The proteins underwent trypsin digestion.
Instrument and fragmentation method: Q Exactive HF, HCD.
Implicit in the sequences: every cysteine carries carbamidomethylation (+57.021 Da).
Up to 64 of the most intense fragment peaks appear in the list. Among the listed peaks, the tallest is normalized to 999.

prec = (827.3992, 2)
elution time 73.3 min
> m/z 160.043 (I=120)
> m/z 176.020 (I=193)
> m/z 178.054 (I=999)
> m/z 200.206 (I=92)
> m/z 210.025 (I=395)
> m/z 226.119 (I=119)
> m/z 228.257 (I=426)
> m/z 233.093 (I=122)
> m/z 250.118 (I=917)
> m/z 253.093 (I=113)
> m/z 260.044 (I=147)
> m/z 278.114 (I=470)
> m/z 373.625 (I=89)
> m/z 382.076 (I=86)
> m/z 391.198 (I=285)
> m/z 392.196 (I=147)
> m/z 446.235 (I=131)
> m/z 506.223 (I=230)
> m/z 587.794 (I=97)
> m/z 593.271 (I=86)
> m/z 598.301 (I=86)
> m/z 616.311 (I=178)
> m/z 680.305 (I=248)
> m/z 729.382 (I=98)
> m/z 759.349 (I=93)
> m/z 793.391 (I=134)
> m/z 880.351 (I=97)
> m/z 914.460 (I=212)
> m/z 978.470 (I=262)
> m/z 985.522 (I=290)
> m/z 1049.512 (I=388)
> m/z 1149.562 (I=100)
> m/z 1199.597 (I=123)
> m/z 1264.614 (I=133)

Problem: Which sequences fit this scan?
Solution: NYLDVAGQLSM[Oxidation]QNGK
Confidence: 0.99
Alternatives: none found

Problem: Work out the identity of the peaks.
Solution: 446.235 (y4), 593.271 (y5), 680.305 (y6), 793.391 (y7), 978.470 (y9), 1049.512 (y10), 278.114 (b2), 391.198 (b3), 506.223 (b4), 1199.597 (y12-CH4SO), 250.118 (a2)

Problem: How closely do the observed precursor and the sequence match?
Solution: With a calculated m/z of 827.3987, the error comes to +0.6 ppm.

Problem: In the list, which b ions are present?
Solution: b2, b3 and b4.